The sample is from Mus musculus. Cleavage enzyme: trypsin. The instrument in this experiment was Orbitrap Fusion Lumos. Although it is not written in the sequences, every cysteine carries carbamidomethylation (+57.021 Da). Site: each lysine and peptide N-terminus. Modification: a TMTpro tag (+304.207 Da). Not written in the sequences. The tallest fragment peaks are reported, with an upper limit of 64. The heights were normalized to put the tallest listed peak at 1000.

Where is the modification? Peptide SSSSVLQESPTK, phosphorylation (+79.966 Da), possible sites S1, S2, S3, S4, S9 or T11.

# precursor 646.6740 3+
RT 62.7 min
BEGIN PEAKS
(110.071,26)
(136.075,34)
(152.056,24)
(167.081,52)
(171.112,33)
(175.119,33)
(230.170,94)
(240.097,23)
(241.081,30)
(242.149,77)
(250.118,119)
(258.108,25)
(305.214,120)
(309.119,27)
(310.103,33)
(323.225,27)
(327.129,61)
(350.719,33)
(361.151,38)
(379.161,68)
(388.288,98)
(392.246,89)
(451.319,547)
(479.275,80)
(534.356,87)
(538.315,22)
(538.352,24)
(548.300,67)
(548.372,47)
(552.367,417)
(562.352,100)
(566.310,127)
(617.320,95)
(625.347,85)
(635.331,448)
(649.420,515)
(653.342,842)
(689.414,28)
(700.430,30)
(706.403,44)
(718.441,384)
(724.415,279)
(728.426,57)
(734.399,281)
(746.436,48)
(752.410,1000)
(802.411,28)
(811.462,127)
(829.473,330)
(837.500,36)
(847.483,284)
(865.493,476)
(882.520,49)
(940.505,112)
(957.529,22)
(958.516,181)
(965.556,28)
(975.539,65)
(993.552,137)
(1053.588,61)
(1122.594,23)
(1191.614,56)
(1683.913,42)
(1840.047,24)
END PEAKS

The fragment evidence, y2 at 552.367 and y3 at 649.420, agrees with S9 but not with T11. Fits S9, not S4: b4 at 653.342, b5 at 752.410 and b8 at 1122.594. Putting the modification on S9 matches b3 at 566.310, b4 at 653.342 and b5 at 752.410; putting it on S3 does not. The site turns out to be S9: SSSSVLQES(ph)PTK.

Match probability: 99%
Peak annotations: 451.319 = y1 | 552.367 = y2 | 649.420 = y3 | 392.246 = b1 | 479.275 = b2 | 566.310 = b3 | 653.342 = b4 | 752.410 = b5 | 865.493 = b6 | 993.552 = b7 | 1122.594 = b8 | 534.356 = y2-H2O | 718.441 = y4-H3PO4 | 548.300 = b3-H2O | 635.331 = b4-H2O | 734.399 = b5-H2O | 847.483 = b6-H2O | 975.539 = b7-H2O | 1191.614 = b9-H3PO4 | 538.315 = a3 | 625.347 = a4 | 724.415 = a5 | 837.500 = a6 | 965.556 = a7 | 240.097 = int. QE-H2O | 242.149 = int. LQ | 258.108 = int. QE | 305.214 = tag ion